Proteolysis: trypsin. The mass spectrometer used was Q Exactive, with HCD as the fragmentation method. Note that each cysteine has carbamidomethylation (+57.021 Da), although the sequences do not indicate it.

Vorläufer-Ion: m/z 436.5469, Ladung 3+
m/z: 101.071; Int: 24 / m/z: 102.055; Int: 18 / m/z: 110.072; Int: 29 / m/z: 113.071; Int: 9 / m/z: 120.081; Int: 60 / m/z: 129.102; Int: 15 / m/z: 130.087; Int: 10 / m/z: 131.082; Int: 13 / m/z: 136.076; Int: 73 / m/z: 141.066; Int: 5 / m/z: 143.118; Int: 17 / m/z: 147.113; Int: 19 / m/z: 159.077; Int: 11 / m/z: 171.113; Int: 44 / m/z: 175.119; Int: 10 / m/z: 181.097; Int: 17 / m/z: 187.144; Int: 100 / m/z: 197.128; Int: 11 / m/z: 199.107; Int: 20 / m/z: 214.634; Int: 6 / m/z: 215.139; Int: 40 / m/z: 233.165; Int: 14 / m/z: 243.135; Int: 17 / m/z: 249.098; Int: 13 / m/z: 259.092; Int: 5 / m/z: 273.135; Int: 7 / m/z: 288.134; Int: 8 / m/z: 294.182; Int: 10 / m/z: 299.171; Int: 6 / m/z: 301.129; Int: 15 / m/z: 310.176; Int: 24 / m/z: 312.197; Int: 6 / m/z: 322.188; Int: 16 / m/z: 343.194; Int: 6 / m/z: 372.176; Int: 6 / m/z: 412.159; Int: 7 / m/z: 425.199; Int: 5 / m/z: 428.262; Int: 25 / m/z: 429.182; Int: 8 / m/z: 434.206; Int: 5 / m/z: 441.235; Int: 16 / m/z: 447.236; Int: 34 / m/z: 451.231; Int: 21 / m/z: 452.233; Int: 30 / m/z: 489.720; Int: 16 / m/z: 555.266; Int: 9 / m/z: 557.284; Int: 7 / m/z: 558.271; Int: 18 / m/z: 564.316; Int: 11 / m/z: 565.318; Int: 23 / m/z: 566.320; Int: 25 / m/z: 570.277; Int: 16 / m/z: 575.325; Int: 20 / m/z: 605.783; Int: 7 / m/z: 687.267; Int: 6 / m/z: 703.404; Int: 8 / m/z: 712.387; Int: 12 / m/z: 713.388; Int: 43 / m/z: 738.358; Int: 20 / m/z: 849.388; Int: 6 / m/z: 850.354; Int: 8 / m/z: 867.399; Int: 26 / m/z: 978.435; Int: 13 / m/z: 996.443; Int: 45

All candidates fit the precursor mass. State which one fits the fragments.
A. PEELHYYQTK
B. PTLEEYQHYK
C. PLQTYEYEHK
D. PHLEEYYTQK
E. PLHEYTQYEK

Final answer: B, PTLEEYQHYK. The number of matched b and y ions is 2 for A, 11 for B, 2 for C, 2 for D and 2 for E.

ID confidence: 99%
Assignments:
internal TL-28 187.144
Imm-Y 136.076
y7 996.443
a2 171.113
internal TL 215.139
y3 447.236
Imm-H 110.072
y6 867.399
y2 310.176
Imm-Q 101.071
y5 738.358
b2 199.107
y1 147.113
y4-17 558.271
Imm-E 102.055
b2-18 181.097
internal LE 243.135
b4 441.235
y7-18(2+) 489.720
b5 570.277
internal HY 301.129
y1-18 129.102
y7-18 978.435
internal TL-18 197.128
b3-18 294.182
y1-17 130.087
y8(2+) 555.266
internal HY-28 273.135
y4-18 557.284
internal LEE 372.176
y6-18 849.388
internal EE 259.092
y6-18(2+) 425.199
y6(2+) 434.206